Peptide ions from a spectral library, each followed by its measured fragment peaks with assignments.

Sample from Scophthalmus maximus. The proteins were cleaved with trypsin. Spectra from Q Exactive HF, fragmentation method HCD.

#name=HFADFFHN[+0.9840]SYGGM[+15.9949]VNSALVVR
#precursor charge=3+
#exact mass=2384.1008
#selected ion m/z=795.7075
m/z;Intensity;annotation
110.071;1.00;Imm-H
774.705;0.52;
136.076;0.40;Imm-Y
285.132;0.40;b2
1051.503;0.30;y19++ iso1
774.383;0.29;parent-CH4SO+++
120.081;0.28;Imm-F
727.407;0.28;
790.052;0.27;parent-NH3+++
257.141;0.24;a2
797.394;0.21;
552.735;0.19;b9++
759.444;0.19;
765.347;0.19;b6
984.510;0.18;
1125.533;0.18;
1051.007;0.17;y19++
1023.007;0.17;
129.103;0.17;
965.486;0.16;
758.455;0.16;y7
175.119;0.16;y1
644.412;0.16;y6
1019.493;0.15;
1093.542;0.15;
764.809;0.13;b13++
614.821;0.13;
509.222;0.13;b8++
1101.513;0.13;
147.113;0.12;
676.324;0.12;y13-NH3++
931.398;0.12;
920.419;0.12;
958.431;0.12;
225.971;0.12;
1019.973;0.12;
226.119;0.11;
364.212;0.11;
1073.535;0.11;
1420.721;0.11;
767.356;0.11;
662.311;0.11;
760.428;0.11;
625.274;0.11;
700.336;0.11;
251.067;0.10;
791.377;0.10;
274.189;0.10;y2
451.699;0.09;b7++
618.272;0.09;b5
515.253;0.09;
141.977;0.09;
172.154;0.09;
261.072;0.08;
111.534;0.08;
175.150;0.08;
END
Match confidence: firm

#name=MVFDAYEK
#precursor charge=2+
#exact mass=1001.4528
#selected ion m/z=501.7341
m/z;Intensity;annotation
203.121;1.00;a2
772.351;0.73;y6
660.367;0.60;
547.283;0.59;
215.139;0.57;
759.438;0.49;
185.165;0.37;
448.215;0.32;
187.144;0.30;
120.081;0.29;Imm-F
136.076;0.28;Imm-Y
243.134;0.25;
158.101;0.22;
175.119;0.21;
871.419;0.21;y7
231.117;0.19;b2
110.071;0.17;
800.424;0.17;
213.160;0.17;
129.102;0.17;y1-H2O
319.171;0.16;
799.419;0.15;
715.349;0.15;
324.192;0.14;
510.256;0.13;y4
625.284;0.12;y5
197.128;0.11;
342.203;0.11;
147.113;0.11;y1
113.071;0.09;
258.146;0.09;y2-H2O
793.419;0.09;
276.157;0.09;y2
201.124;0.07;
775.442;0.07;
181.134;0.07;
437.278;0.07;
334.141;0.06;int(FDA)
817.472;0.06;
439.220;0.06;y3
130.086;0.06;y1-NH3
225.962;0.06;
470.227;0.06;
400.717;0.06;
693.360;0.06;
841.393;0.05;
769.361;0.05;
143.118;0.05;
189.070;0.05;
761.439;0.05;
866.410;0.05;
568.284;0.05;
209.128;0.05;
129.066;0.04;
296.198;0.04;
400.218;0.04;
806.442;0.04;
157.097;0.04;
506.245;0.04;
217.138;0.04;
235.109;0.04;
171.150;0.04;
225.125;0.04;
288.203;0.04;
626.265;0.04;
207.114;0.04;
274.152;0.04;
644.816;0.04;
263.103;0.04;
183.112;0.04;
588.328;0.04;
620.335;0.03;
254.127;0.03;
571.298;0.03;
954.463;0.03;
260.139;0.03;
375.234;0.03;
551.268;0.03;
445.723;0.03;
340.670;0.03;
492.268;0.03;
253.628;0.03;
260.196;0.03;
186.087;0.03;
469.208;0.03;
915.448;0.03;
680.333;0.03;
380.686;0.03;
312.180;0.03;
173.129;0.03;
316.168;0.03;
768.343;0.03;
430.205;0.03;
914.450;0.03;
654.344;0.03;
185.092;0.03;
702.375;0.03;
789.385;0.03;
424.725;0.03;
199.181;0.03;
END
Match confidence: firm

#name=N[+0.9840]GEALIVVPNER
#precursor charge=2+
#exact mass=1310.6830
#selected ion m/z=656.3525
m/z;Intensity;annotation
713.394;1.00;y6
826.478;0.86;y7
614.325;0.40;y5
373.135;0.37;b4
515.258;0.37;y4
486.220;0.36;b5
939.562;0.32;y8
623.858;0.28;
458.225;0.19;a5
302.098;0.19;b3
599.304;0.12;b6
1010.600;0.12;y9
217.137;0.11;
175.119;0.09;y1
441.198;0.08;
468.208;0.08;b5-H2O
1066.564;0.08;
173.056;0.07;b2
698.374;0.07;b7
571.310;0.07;a6
355.125;0.06;b4-H2O
498.231;0.06;y4-NH3
882.431;0.06;
136.076;0.06;
440.215;0.06;int(VPNE)
327.130;0.05;
901.498;0.05;
316.170;0.05;
145.061;0.05;a2
647.346;0.05;parent-H2O++
699.447;0.05;
345.141;0.05;a4
245.132;0.05;
120.080;0.04;
157.134;0.04;int(AL-CO)
769.356;0.04;
129.102;0.04;
201.087;0.04;int(EA)
239.114;0.04;
554.286;0.04;
768.345;0.04;
881.445;0.04;
185.129;0.04;int(AL)
147.113;0.04;
370.163;0.03;
110.071;0.03;
201.123;0.03;
258.108;0.03;int(GEA)
284.089;0.03;b3-H2O
127.050;0.03;
274.105;0.03;a3
1065.565;0.03;
298.213;0.02;int(ALI)
581.294;0.02;b6-H2O
790.449;0.02;
585.291;0.02;
1080.540;0.02;
187.072;0.02;int(GE)
203.104;0.02;
995.521;0.02;
670.377;0.02;a7
423.190;0.02;
309.121;0.02;
231.100;0.02;
960.540;0.02;
1073.630;0.02;
883.446;0.02;
199.181;0.02;int(LI-CO)
415.184;0.02;
814.467;0.02;
122.082;0.02;
314.172;0.02;int(EAL)
130.088;0.02;
227.177;0.02;int(LI)
225.974;0.02;
185.165;0.02;int(IV-CO)
256.094;0.02;
397.173;0.02;
172.115;0.02;
365.220;0.02;
213.161;0.02;int(IV)
623.989;0.02;
646.849;0.01;
597.305;0.01;y5-NH3
159.093;0.01;
994.520;0.01;
286.142;0.01;
371.194;0.01;int(GEAL)
653.351;0.01;
797.451;0.01;
229.119;0.01;
638.335;0.01;
553.294;0.01;
615.849;0.01;
756.370;0.01;
1014.567;0.01;
540.271;0.01;
1038.519;0.01;
261.157;0.01;
442.207;0.01;
END
Match confidence: firm